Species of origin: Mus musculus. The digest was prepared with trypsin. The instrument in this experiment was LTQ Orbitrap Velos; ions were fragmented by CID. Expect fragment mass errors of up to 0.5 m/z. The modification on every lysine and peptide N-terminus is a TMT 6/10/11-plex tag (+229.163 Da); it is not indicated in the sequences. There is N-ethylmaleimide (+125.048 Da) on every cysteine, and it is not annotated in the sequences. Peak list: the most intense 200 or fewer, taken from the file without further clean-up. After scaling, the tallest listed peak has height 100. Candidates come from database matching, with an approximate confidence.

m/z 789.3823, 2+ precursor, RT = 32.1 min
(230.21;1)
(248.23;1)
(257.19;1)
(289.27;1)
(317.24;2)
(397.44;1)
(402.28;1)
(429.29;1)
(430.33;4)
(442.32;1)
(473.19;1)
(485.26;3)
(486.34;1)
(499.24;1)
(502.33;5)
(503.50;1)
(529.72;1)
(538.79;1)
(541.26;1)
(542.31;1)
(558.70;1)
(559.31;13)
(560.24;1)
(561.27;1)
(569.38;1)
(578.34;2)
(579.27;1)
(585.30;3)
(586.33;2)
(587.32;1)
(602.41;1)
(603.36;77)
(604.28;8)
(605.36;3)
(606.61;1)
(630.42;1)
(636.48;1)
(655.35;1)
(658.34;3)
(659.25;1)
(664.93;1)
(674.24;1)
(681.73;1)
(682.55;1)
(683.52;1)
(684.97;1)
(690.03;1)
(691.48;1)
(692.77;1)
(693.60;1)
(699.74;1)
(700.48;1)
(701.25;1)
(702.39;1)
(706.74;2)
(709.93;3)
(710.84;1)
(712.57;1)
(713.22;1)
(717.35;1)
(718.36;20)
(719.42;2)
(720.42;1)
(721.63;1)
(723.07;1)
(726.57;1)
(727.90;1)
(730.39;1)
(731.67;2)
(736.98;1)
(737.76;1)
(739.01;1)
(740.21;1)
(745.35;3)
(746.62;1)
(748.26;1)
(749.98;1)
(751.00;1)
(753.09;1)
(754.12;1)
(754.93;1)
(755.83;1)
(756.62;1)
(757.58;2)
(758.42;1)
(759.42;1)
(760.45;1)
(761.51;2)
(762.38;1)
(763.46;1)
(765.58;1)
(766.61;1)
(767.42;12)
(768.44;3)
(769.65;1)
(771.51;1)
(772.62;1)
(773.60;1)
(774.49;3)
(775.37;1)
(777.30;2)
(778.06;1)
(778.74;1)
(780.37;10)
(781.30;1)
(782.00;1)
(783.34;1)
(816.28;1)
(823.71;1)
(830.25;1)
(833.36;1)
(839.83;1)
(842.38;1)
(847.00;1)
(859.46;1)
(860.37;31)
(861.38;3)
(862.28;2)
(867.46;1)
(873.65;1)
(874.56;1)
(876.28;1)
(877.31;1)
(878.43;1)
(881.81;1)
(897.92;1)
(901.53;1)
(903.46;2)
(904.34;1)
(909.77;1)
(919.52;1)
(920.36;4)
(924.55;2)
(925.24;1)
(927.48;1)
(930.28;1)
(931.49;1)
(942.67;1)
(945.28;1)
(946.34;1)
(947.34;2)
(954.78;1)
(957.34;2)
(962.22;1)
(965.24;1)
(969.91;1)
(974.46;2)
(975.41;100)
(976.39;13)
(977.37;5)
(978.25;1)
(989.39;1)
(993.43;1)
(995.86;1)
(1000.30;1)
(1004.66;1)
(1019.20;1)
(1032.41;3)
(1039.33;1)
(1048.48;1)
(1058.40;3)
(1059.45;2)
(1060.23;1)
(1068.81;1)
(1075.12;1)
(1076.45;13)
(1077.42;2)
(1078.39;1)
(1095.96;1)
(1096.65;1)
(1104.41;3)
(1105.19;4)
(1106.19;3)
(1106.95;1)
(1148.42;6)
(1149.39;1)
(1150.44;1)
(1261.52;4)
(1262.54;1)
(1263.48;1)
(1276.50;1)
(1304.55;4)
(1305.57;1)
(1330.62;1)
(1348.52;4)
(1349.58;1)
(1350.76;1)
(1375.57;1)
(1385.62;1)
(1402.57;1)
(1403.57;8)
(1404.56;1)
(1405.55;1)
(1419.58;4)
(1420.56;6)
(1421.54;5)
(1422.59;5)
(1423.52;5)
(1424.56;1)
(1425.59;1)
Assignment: SLCSDDTPMVR (prob. 0.99)
Mods: only the fixed ones | Mass error: +4.6 ppm | Explained intensity: 63% | Bonds covered: 9 of 10 | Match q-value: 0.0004 | Protein: Serine/threonine-protein phosphatase 2A 65 kDa regulatory subunit A beta isoform (Ppp2r1b, Q7TNP2) | Protein positions: 184-194 | Order taken from the database: P8-M9
Fragment matches:
- b6, 975.41
- y5, 603.36
- b5, 860.37
- y6, 718.36
- b6 13C, 976.39
- b7, 1076.45
- p-H2O²⁺, 780.37
- y5 13C, 604.28
- b10, 1403.57
- y9, 1148.42
- y4, 502.33
- b9, 1304.55
- y10, 1261.52
- y8, 920.36
- b2, 430.33
- b3, 658.34
- y5-H2O, 585.30
- y4-NH3, 485.26
- b5 13C, 861.38
- b7-H2O, 1058.40
- b4, 745.35
- b1, 317.24
- y6 13C, 719.42
- a6, 947.34
- b6-H2O, 957.34
- b7-H2O 13C, 1059.45
- b7 13C, 1077.42
- y9 13C, 1149.39
- y10 13C, 1262.54
- b10 13C, 1404.56
- b9 13C, 1305.57
- y4-NH3 13C, 486.34
- y4 13C, 503.50
- b3 13C, 659.25